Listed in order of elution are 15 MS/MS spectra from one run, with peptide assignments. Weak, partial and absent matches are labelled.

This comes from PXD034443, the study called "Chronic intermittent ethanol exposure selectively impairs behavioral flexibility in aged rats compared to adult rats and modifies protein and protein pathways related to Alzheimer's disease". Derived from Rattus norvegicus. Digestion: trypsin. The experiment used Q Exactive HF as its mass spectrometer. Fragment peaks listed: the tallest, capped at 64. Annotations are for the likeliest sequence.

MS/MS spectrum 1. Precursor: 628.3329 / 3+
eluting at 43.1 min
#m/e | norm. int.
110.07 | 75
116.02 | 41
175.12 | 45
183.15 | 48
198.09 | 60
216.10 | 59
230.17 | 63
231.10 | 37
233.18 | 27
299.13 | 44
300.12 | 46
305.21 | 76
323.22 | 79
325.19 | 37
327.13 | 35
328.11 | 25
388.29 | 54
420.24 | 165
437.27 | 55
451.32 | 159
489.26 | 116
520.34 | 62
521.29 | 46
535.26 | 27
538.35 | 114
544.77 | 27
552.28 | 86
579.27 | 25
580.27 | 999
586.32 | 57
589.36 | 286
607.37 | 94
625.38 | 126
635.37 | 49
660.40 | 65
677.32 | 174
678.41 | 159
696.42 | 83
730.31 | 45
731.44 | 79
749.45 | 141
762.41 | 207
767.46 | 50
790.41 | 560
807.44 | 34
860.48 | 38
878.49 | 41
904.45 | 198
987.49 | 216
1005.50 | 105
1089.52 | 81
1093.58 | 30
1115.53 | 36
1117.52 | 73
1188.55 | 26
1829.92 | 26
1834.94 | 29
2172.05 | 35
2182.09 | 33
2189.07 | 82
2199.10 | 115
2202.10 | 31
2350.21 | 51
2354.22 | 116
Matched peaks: -
Best candidate: no peptide assigned

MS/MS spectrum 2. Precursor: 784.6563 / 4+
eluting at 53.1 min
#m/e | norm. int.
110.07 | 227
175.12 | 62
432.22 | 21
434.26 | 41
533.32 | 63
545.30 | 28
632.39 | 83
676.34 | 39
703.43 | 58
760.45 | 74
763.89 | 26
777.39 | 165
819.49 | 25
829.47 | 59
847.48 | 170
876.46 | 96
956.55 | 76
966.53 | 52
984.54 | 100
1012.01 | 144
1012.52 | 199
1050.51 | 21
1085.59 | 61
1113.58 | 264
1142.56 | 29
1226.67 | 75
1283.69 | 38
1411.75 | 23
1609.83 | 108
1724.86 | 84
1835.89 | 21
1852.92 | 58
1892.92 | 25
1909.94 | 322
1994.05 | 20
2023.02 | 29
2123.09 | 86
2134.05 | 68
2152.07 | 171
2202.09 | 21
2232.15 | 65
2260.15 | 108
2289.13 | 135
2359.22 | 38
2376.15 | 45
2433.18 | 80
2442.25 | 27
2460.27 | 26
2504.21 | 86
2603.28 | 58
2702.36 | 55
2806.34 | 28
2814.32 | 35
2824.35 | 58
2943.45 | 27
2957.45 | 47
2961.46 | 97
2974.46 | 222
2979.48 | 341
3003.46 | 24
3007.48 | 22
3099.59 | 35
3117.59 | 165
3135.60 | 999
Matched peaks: y1 175.12, b1 434.26, b2 533.32, b3 632.39, b4 703.43, b5 760.45, b6 847.48, b7 984.54, b8 1113.58, b9 1226.67, b10 1283.69, b11 1411.75, b12^2+ 763.89, b6-H2O 829.47, b7-H2O 966.53, b23-NH3 2943.45, a6 819.49, a7 956.55, a8 1085.59, H immonium 110.07
Best candidate: [TMTpro]-EVVAGSHELGQDYEHVTMLQERFR as its M+1 isotope
Certainty: 0.85
Alternative assignments: something unlisted (0.15)
PTMs: a TMTpro tag on the N-terminus
Chemical formula: C130[13C]7H213N37[15N]2O43S
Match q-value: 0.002

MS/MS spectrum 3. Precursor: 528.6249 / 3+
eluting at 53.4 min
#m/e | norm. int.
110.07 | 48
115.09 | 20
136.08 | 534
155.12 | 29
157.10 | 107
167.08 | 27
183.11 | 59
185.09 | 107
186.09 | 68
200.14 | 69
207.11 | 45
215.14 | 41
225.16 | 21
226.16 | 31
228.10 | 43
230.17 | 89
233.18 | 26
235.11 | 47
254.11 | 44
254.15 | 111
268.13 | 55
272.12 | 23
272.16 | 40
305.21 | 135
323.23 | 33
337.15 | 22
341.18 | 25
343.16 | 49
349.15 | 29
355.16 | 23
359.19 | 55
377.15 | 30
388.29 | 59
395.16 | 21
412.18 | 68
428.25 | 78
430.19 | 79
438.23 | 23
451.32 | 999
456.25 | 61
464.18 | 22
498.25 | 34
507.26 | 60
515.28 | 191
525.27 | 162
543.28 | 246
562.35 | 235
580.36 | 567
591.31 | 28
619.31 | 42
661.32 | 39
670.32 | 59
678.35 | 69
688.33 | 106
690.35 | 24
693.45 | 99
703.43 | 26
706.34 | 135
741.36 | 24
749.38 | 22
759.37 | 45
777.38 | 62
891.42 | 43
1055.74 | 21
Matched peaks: y1 451.32, y1^2+ 226.16, y2 580.36, y3 693.45, b2 185.09, b3 272.12, b5 430.19, b6 543.28, b7 706.34, b8 777.38, b9 891.42, y2-H2O 562.35, b2-H2O 167.08, b3-H2O 254.11, b4-H2O 355.16, b5-H2O 412.18, b6-H2O 525.27, b7-H2O 688.33, b8-H2O 759.37, a2 157.10, a6 515.28, a7 678.35, a8 749.38, AN internal 186.09, YA-CO internal 207.11, YA internal 235.11, TGL-H2O internal 254.15, TGL internal 272.16, PSTG internal 343.16, YAN internal 349.15, PSTGL internal 456.25, PSTGLY internal 619.31, Y immonium 136.08, tag ion 305.21
Best candidate: SPSTGLYANLEK[TMTpro]
Certainty: 0.99
Alternative assignments: none found
PTMs: a TMTpro tag on K12
Chemical formula: C64[13C]7H115N15[15N]2O23
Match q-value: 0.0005

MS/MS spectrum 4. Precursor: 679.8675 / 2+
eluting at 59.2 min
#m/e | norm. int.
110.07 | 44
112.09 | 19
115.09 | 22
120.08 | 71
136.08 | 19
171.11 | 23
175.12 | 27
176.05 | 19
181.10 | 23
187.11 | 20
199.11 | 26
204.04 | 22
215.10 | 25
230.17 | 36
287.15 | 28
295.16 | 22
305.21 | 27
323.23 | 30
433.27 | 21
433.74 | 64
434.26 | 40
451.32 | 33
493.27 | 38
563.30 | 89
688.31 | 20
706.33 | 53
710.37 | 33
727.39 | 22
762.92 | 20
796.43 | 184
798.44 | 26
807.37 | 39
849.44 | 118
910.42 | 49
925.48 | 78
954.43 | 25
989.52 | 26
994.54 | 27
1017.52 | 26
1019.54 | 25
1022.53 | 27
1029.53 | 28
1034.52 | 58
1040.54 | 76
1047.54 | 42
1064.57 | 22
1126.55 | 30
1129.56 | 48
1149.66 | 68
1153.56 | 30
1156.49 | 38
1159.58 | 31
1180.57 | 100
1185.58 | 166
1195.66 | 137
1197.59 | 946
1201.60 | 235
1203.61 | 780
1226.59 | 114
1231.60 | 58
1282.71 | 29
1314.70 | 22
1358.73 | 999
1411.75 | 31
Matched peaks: y2 295.16, y4 493.27, y6 796.43, y7 925.48, b1 434.26, b2 563.30, b3 710.37, b4^2+ 433.74, b6 1064.57, b4-NH3 849.44, b6-NH3 1047.54, prec 1358.73, R-NH3 immonium 112.09, F immonium 120.08, Y immonium 136.08, tag ion 305.21
Best candidate: [TMTpro]-EEFRPTIY
Certainty: 0.45
Alternative assignments: something unlisted (0.55)

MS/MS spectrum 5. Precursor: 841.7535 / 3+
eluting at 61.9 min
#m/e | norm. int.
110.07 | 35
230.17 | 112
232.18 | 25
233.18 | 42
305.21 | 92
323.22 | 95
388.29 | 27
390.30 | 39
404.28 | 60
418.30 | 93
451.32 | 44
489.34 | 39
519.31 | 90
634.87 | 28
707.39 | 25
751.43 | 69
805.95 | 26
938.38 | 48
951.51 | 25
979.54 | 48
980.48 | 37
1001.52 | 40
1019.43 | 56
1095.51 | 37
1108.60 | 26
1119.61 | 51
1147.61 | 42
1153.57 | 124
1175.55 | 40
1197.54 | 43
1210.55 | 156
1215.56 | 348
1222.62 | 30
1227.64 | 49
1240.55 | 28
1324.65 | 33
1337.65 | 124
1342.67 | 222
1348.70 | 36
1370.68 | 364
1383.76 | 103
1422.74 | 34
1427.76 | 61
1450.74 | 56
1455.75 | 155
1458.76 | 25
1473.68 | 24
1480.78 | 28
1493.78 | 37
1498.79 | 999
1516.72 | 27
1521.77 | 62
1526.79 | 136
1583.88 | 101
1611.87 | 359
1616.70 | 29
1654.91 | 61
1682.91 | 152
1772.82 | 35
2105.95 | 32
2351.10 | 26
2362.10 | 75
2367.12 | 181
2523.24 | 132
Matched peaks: y1 451.32, y7 979.54, y11 1348.70, y15 1772.82, y18 2105.95, b1 418.30, b2 489.34, b4 751.43, b6 951.51, b8 1175.55, b11 1473.68, a1 390.30, prec 2523.24, tag ion 305.21
Best candidate: [TMTpro]-IAFDAESDPSNAPGSGTEK[TMTpro] plus a sodium ion in place of a proton (+21.982 Da), site not determined
Certainty: 0.40
Alternative assignments: something unlisted (0.60)

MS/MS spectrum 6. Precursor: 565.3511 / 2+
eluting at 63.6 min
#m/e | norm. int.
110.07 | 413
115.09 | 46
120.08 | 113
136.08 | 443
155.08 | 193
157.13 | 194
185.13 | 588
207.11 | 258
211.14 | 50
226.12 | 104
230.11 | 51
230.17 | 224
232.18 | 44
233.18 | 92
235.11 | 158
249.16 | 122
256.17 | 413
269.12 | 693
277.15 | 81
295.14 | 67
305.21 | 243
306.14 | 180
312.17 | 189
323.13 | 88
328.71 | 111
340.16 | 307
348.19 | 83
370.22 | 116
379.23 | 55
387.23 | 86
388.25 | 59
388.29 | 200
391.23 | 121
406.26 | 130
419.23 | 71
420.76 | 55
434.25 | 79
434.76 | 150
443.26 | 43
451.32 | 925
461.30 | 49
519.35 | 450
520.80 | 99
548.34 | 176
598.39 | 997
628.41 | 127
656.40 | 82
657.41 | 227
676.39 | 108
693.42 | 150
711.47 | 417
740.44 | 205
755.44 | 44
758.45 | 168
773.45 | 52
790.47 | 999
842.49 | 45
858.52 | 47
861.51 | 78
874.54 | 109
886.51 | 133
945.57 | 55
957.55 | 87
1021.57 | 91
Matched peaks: y1 451.32, y2 598.39, y3 711.47, y4 874.54, y5 945.57, b2 185.13, b3 256.17, b4 419.23, a2 157.13, a4 391.23, AAY internal 306.14, AYL internal 348.19, F immonium 120.08, Y immonium 136.08, tag ion 305.21
Best candidate: IAAYLFK[TMTpro]
Certainty: 0.98
Alternative assignments: none found
PTMs: a TMTpro tag on K7
Chemical formula: C50[13C]7H89N9[15N]2O12
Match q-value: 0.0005

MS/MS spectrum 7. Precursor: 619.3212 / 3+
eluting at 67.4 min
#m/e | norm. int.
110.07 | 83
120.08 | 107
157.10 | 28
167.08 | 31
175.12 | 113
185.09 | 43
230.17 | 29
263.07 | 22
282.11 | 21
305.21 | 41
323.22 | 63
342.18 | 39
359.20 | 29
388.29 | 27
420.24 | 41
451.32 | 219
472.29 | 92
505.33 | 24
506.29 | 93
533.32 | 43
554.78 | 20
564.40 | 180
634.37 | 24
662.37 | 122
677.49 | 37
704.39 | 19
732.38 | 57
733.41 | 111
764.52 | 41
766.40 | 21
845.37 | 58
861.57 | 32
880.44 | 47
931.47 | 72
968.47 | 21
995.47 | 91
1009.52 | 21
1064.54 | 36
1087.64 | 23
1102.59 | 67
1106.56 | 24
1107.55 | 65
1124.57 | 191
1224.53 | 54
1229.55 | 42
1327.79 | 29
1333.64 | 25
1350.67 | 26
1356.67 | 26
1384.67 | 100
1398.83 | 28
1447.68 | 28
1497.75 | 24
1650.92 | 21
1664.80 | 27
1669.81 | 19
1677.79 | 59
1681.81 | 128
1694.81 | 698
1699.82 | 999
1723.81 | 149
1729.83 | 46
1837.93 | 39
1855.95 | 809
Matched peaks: y1 175.12, y3 359.20, y4 472.29, y10 1102.59, y12 1350.67, b2 506.29, b10 1384.67, b11 1497.75, y3-NH3 342.18, y12-NH3 1333.64, y13-NH3 1447.68, b13-NH3 1664.80, a10 1356.67, prec 1855.95, F immonium 120.08, tag ion 305.21
Best candidate: [TMTpro]-SNPEPSVAFELPSR plus a sodium ion in place of a proton (+21.982 Da), site not determined
Certainty: 0.40
Alternative assignments: something unlisted (0.60)

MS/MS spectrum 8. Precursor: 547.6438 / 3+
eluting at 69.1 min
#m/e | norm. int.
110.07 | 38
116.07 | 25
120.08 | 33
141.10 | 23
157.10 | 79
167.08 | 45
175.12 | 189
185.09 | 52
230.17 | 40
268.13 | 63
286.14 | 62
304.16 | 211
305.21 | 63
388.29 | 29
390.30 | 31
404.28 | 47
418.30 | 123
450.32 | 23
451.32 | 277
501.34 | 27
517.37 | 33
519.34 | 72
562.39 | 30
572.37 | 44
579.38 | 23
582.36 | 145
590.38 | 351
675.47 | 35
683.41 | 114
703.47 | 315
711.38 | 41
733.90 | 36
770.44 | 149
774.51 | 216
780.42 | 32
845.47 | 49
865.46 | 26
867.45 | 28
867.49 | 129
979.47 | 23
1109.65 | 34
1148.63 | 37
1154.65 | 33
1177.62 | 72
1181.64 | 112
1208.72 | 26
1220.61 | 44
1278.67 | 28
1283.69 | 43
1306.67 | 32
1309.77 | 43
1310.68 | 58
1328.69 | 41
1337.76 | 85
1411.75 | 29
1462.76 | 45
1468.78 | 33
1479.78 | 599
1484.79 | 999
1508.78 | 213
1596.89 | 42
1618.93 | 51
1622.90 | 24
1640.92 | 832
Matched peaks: y1 175.12, y2 304.16, y7 845.47, b1 404.28, b2 517.37, b7 1109.65, b8 1208.72, b9 1337.76, y8-NH3 979.47, y10-NH3 1220.61, a9 1309.77, prec 1640.92, tag ion 305.21
Best candidate: [TMTpro]-VLQETVLVEER and a sodium ion in place of a proton (+21.982 Da), position not fixed by the fragments
Certainty: 0.40
Alternative assignments: something unlisted (0.60)

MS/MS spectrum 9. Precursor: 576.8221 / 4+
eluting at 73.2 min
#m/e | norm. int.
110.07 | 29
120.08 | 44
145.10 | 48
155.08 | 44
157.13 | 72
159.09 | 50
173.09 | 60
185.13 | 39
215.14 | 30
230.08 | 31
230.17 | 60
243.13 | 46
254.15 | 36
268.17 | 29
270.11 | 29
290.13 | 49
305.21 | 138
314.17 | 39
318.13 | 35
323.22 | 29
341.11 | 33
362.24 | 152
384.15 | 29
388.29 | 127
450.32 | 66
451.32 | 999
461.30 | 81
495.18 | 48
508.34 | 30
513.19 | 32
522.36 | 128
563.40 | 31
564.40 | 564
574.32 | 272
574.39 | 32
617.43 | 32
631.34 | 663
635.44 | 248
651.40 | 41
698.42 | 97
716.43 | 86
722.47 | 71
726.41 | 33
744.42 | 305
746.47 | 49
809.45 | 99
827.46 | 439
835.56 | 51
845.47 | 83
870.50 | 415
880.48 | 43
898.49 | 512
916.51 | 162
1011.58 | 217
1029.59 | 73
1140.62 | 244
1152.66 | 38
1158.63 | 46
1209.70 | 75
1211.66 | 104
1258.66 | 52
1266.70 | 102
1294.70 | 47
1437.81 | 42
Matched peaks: y1 451.32, y2 564.40, y3 635.44, b1 362.24, b3 574.32, b4 631.34, b5 744.42, b6 827.46, b7 898.49, b8 1011.58, b9 1140.62, b10 1211.66, y3-H2O 617.43, y4-NH3 746.47, b5-H2O 726.41, b6-H2O 809.45, b7-H2O 880.48, b11-H2O 1294.70, a5 716.43, a7 870.50, AT-CO internal 145.10, T[Dehydrated]A internal 155.08, AL-CO internal 157.13, AT internal 173.09, AL internal 185.13, LE-CO internal 215.14, DN internal 230.08, LE internal 243.13, GLT[Dehydrated] internal 254.15, LT[Dehydrated]A internal 268.17, PDG internal 270.11, ALE internal 314.17, tag ion 305.21
Best candidate: [TMTpro]-GPDGLT[Dehydrated]ALEATDNQAIK[TMTpro]
Certainty: 0.65
Alternative assignments: [TMTpro]-GPDGLTALE[Dehydrated]ATDNQAIK[TMTpro] (0.15); [TMTpro]-GPDGLTALEAT[Dehydrated]DNQAIK[TMTpro] (0.05); something unlisted (0.15)
The site of the modification is ambiguous.

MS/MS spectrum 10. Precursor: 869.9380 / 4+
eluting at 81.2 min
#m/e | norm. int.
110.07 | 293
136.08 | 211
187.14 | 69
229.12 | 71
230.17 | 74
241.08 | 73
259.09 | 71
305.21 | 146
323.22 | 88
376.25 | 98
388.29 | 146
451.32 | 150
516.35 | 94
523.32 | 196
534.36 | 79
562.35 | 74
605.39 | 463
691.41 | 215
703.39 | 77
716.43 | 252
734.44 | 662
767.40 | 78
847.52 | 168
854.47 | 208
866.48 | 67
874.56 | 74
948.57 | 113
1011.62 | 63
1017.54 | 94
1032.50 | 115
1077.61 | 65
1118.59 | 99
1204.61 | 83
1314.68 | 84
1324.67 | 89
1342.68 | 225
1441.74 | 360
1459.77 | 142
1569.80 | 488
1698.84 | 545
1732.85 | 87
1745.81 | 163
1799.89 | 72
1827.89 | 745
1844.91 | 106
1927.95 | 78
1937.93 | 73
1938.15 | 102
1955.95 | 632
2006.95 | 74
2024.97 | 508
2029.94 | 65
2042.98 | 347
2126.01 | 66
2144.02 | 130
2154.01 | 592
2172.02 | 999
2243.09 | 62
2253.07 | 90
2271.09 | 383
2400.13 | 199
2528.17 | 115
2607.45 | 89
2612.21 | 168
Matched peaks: y1 451.32, y2 534.36, y3 605.39, y4 734.44, y5 847.52, y6 948.57, y7 1077.61, b1 376.25, b2 523.32, b4 691.41, b5 854.47, b6 1017.54, b7 1118.59, b9 1342.68, b10 1441.74, b11 1569.80, b12 1698.84, b13 1827.89, b14 1955.95, b15 2042.98, b16 2172.02, b17 2271.09, b18 2400.13, y2-H2O 516.35, y4-H2O 716.43, b9-H2O 1324.67, b14-H2O 1937.93, b15-H2O 2024.97, b16-H2O 2154.01, b17-H2O 2253.07, b20-H2O 2612.21, a9 1314.68, a13 1799.89, a14 1927.95, a16 2144.02, a17 2243.09, EV internal 229.12, EE-H2O internal 241.08, EE internal 259.09, H immonium 110.07, Y immonium 136.08, tag ion 305.21
Best candidate: [TMTpro]-AFPAYYTSHVQEEQSEVEETIEAT[Dehydrated]K[TMTpro]
Certainty: 0.90
Alternative assignments: none found
PTMs: a TMTpro tag on the N-terminus, dehydration on T24 and a TMTpro tag on K25
Chemical formula: C143[13C]14H236N32[15N]4O52
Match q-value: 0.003

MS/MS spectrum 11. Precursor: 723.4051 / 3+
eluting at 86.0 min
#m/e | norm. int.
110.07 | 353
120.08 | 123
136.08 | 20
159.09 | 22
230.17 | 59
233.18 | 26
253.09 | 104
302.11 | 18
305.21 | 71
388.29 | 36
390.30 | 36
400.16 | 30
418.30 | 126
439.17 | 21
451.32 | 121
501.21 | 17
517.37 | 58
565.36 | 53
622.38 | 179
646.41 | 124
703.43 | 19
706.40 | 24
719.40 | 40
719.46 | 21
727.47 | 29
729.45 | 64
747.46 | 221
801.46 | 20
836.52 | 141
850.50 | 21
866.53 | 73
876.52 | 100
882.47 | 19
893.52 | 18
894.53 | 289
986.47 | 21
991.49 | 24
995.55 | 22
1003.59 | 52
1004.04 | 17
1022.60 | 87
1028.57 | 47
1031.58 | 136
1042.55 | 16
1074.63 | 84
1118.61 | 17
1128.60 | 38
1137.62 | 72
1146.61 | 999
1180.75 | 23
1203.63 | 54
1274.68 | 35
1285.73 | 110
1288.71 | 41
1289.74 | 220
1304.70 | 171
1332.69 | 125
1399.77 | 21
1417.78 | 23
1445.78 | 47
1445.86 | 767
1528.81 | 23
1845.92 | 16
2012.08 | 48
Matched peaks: y1 451.32, y2 565.36, y3 622.38, y5 836.52, y6 1022.60, y7 1137.62, y8 1274.68, b1 418.30, b2 517.37, b3 646.41, b4 747.46, b5 894.53, b6 1031.58, b7 1146.61, b8 1332.69, b9 1445.78, y4-NH3 706.40, b4-H2O 729.45, b5-H2O 876.52, b7-H2O 1128.60, b10-H2O 1528.81, a1 390.30, a4 719.46, a5 866.53, a6 1003.59, a7 1118.61, a8 1304.70, a9 1417.78, HD internal 253.09, DW internal 302.11, FHD internal 400.16, HDW internal 439.17, TFHD internal 501.21, H immonium 110.07, F immonium 120.08, W immonium 159.09, tag ion 305.21
Best candidate: [TMTpro]-LVETFHDWITGNK[TMTpro]
Certainty: 0.99
Alternative assignments: none found
PTMs: a TMTpro tag on the N-terminus and a TMTpro tag on K13
Chemical formula: C88[13C]14H156N20[15N]4O27
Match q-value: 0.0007

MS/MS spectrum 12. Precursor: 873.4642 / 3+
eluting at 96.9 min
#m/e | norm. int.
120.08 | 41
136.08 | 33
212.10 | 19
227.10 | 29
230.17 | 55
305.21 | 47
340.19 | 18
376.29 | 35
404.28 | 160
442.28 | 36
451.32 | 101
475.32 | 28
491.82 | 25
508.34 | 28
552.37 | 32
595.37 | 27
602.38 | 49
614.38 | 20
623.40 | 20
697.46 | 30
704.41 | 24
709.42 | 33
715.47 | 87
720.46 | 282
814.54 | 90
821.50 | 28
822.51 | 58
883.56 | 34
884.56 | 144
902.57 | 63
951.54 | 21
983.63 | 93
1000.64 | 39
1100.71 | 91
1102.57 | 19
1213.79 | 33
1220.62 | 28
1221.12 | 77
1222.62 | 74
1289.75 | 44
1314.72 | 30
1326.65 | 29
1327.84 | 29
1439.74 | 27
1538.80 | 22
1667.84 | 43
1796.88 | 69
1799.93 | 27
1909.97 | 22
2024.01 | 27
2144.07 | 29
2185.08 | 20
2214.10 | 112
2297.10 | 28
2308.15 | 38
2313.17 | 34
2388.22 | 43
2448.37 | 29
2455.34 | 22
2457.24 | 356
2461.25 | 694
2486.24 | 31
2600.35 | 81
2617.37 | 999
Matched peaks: y1 451.32, y2 508.34, y3 595.37, y4 709.42, y5 822.51, y6 951.54, y14 1799.93, y18 2144.07, b1 404.28, b2 475.32, b11 1326.65, b12 1439.74, b13 1538.80, b14 1667.84, b15 1796.88, b16 1909.97, b17 2024.01, a1 376.29, tag ion 305.21
Best candidate: [TMTpro]-VAGTGEGGLEELVEELNSGK[TMTpro] + a sodium ion in place of a proton (+21.982 Da) (site open)
Certainty: 0.90
Alternative assignments: none found

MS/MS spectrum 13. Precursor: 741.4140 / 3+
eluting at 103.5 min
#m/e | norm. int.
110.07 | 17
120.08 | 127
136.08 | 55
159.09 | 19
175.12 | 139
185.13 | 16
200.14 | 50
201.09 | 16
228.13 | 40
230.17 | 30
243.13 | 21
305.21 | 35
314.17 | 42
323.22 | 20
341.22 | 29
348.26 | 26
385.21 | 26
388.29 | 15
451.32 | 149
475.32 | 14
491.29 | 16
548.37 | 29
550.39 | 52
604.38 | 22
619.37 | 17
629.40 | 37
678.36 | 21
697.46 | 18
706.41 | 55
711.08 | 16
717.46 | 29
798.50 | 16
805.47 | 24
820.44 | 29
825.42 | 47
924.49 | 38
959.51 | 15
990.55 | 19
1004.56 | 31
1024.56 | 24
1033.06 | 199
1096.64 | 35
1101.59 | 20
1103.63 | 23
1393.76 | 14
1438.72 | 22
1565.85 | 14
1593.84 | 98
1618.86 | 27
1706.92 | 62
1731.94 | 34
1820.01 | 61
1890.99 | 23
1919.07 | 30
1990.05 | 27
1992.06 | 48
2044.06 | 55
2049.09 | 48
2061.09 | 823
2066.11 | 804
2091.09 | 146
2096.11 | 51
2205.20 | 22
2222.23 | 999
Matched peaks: -
Best candidate: none found

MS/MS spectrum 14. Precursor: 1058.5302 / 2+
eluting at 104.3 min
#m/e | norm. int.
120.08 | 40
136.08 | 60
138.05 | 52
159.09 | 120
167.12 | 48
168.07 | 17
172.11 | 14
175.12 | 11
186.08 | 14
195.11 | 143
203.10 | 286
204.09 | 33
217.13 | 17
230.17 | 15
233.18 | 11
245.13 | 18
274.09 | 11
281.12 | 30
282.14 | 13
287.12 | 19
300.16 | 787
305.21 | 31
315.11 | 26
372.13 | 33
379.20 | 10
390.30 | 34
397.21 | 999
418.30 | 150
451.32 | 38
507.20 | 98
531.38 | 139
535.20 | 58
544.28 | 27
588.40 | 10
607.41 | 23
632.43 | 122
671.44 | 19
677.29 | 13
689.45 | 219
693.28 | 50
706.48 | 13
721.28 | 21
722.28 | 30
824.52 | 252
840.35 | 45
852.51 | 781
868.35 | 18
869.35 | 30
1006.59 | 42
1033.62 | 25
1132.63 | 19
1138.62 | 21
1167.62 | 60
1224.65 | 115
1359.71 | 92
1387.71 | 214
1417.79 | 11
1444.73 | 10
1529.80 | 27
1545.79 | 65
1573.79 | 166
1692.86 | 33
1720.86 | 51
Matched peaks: y2 203.10, y3 300.16, y4 397.21, y5 544.28, b1 418.30, b2 531.38, b3 632.43, b4 689.45, b5 852.51, b7 1006.59, y3-H2O 282.14, y4-H2O 379.20, b4-H2O 671.44, a1 390.30, a5 824.52, PP-CO internal 167.12, PP internal 195.11, FP-CO internal 217.13, FP internal 245.13, PGC[Carbamidomethyl] internal 315.11, PGC[Carbamidomethyl]G internal 372.13, PGC[Carbamidomethyl]GY internal 535.20, PGC[Carbamidomethyl]GYW internal 721.28, F immonium 120.08, Y immonium 136.08, W immonium 159.09, tag ion 305.21
Best candidate: [TMTpro]-LLTGYPGC[Carbamidomethyl]GYWFPPPS
Certainty: 0.99
Alternative assignments: none found
PTMs: a TMTpro tag on the N-terminus and carbamidomethylation on C8
Chemical formula: C96[13C]7H143N19[15N]2O25S
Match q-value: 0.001

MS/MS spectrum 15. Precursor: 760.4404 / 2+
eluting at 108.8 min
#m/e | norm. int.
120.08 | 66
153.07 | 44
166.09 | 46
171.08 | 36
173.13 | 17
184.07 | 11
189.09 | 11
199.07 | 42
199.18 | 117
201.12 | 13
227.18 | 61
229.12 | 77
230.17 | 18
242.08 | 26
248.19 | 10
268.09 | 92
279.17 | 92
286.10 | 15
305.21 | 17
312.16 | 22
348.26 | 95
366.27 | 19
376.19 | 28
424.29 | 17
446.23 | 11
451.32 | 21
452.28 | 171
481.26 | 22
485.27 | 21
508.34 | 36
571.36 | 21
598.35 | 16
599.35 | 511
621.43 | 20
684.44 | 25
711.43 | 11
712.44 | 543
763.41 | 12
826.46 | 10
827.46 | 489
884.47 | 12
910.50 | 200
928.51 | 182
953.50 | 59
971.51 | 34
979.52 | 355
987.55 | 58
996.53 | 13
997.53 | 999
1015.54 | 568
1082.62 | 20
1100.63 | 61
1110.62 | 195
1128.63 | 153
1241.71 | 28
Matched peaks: y1 166.09, y2 279.17, b1 452.28, b2 599.35, b3 712.44, b4 827.46, b5 928.51, b6 1015.54, b7 1128.63, b8 1241.71, b5-H2O 910.50, b6-H2O 997.53, b7-H2O 1110.62, a1 424.29, a2 571.36, a3 684.44, a6 987.55, a7 1100.63, TS-H2O internal 171.08, SI-CO internal 173.13, TS internal 189.09, II-CO internal 199.18, SI internal 201.12, II internal 227.18, ID internal 229.12, FID internal 376.19, F immonium 120.08, tag ion 305.21
Best candidate: [TMTpro]-FFIDTSIILF
Certainty: 0.99
Alternative assignments: none found
PTMs: a TMTpro tag on the N-terminus
Chemical formula: C70[13C]7H115N11[15N]2O18
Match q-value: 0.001